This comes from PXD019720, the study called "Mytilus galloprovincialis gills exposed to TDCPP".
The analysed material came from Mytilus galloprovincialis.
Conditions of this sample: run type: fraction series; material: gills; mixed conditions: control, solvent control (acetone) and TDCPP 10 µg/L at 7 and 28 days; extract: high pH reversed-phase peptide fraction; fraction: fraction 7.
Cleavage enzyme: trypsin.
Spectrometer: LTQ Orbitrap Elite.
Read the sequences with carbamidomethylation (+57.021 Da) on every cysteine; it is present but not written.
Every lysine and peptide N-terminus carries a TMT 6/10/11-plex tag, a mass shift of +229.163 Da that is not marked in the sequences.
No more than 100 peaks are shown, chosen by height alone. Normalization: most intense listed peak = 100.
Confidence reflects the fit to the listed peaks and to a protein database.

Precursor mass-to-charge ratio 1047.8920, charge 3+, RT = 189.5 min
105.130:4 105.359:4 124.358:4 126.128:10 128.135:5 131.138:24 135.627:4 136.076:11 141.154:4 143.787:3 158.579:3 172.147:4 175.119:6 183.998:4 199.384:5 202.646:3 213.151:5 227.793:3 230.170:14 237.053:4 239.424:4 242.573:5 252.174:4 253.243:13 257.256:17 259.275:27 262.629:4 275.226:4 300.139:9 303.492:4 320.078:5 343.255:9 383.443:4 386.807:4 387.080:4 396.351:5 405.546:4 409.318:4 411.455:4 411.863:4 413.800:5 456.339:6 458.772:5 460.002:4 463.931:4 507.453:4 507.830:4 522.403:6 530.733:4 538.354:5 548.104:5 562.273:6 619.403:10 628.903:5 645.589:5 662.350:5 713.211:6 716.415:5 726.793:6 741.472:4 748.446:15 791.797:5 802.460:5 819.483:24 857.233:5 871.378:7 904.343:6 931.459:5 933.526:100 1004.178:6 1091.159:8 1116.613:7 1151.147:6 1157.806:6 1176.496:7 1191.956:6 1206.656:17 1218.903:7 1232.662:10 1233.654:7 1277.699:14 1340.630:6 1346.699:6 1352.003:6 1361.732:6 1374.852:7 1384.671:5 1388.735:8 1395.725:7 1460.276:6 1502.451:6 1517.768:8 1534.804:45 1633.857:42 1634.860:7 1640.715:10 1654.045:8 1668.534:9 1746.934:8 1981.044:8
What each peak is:
175.119 → y1
1206.656 → y10
1277.699 → y11
1534.804 → y13
1981.044 → y17
343.255 → b1
456.339 → b2
619.403 → b3
748.446 → b4
819.483 → b5
933.526 → b6
1232.662 → b9
1395.725 → b10
802.460 → y5-NH3
1388.735 → y12-NH3
1517.768 → y13-NH3
300.139 → int. PMA
136.076 → immonium Y
230.170 → whole tag
126.128 → reporter ion
128.135 → reporter ion
131.138 → reporter ion
Leading candidate: LLYEANPMAYLVEQAGGTATTGKER [confident, 99%]
Formula: C133[13C]8H227N33[15N]2O43S
Precursor mass error: -1.3 ppm
Intensity explained: 43%
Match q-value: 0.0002
Protein match: D-fructose-1,6-bisphosphate 1-phosphohydrolase (MGAL_10B007825, A0A8B6DL23)
Protein positions: 142-166
Taxon: Mytilus galloprovincialis
Measured neutral mass: 3140.654 Da
Order not shown by the fragments: P7-M8, L11-V12, E13-Q14, G16-E24